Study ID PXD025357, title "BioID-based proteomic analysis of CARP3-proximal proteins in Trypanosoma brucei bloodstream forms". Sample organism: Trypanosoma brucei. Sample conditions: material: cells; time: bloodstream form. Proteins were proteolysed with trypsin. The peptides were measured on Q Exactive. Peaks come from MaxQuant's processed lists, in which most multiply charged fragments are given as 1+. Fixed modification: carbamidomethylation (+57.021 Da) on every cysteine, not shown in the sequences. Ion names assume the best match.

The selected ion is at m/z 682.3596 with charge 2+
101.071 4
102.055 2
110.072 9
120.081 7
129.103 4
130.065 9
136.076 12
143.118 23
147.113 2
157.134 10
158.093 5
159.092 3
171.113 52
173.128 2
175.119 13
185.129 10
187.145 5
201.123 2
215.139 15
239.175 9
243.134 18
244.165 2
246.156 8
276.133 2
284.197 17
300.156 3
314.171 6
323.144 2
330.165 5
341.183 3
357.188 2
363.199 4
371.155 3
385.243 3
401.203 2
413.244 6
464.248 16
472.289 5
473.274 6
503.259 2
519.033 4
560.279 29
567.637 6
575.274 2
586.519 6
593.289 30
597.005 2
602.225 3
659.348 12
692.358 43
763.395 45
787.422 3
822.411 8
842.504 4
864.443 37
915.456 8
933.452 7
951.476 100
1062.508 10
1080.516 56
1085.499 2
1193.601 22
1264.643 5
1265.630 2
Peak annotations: 102.055 immonium E | 143.118 a2 | 157.134 int AL-CO | 158.093 y1-NH3 | 171.113 b2 | 175.119 y1 | 185.129 int AL | 215.139 int LE-CO | 243.134 int LE | 284.197 b3 | 300.156 int AVE | 314.171 int ALE | 330.165 int LES | 363.199 y3 | 385.243 a4 | 401.203 int ALES | 413.244 b4 | 464.248 y4 | 575.274 y5-H2O | 593.289 y5 | 692.358 y6 | 763.395 y7 | 864.443 y8 | 951.476 y9 | 1062.508 y10-H2O | 1080.516 y10 | 1193.601 y11 | 1264.643 y12
Best candidate: VALESTAVETTSR (0.99)
Modified residues: none
Elemental formula: C56H98N16O23
Error: +4.1 ppm
Bond coverage: 11 of 12
Source protein: RING-type domain-containing protein (Tb10.61.0560, Q387T9)
Taxon: Trypanosoma brucei